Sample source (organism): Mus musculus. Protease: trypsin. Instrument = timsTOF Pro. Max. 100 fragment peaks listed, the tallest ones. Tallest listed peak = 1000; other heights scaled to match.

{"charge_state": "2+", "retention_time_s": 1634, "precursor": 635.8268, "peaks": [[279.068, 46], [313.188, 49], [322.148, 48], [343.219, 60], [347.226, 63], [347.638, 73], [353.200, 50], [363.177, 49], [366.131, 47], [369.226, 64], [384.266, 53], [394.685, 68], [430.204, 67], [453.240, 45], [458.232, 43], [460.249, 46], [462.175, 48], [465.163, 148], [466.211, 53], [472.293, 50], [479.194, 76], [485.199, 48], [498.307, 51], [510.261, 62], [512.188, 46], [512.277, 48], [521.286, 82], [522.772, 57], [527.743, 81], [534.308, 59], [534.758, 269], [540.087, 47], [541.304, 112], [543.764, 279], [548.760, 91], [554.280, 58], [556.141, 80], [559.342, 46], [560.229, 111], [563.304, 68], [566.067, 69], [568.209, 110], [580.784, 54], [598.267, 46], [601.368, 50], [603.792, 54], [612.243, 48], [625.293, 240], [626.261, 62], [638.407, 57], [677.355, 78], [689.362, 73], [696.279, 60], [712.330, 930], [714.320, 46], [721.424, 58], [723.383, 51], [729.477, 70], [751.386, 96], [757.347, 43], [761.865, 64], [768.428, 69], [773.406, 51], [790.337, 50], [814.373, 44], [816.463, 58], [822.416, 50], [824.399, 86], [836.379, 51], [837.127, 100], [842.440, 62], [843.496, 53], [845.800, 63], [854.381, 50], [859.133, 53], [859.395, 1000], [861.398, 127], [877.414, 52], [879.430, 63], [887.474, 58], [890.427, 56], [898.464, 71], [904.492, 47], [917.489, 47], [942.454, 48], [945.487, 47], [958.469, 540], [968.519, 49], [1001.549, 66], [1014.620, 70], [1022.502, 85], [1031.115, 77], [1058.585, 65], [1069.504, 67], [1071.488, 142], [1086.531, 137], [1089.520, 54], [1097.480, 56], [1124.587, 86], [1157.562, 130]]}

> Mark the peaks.
y3 (347.226), y4 (510.261), y5 (625.293), y6 (712.330), y7 (859.395), y7++ (430.204), y8 (958.469), y9 (1086.531), y9++ (543.764), y10 (1157.562), b3 (313.188), y9-NH3 (1069.504), y9-H2O++ (534.758), b5-H2O (541.304), internal DM[+31.9898] (279.068)

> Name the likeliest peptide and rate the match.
{"LAQVFSDM[+31.9898]ISK": "very likely"}

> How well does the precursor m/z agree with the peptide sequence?
With a calculated m/z of 635.8210, the error comes to +9.1 ppm.

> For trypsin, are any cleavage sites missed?
None were missed.

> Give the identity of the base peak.
The ion at m/z 859.395 is y7, corresponding to the last 7 residues (FSDMISK), charge 1+.

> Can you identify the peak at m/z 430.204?
That's y7++ at m/z 430.204, in other words the last 7 residues (FSDMISK), charge 2+.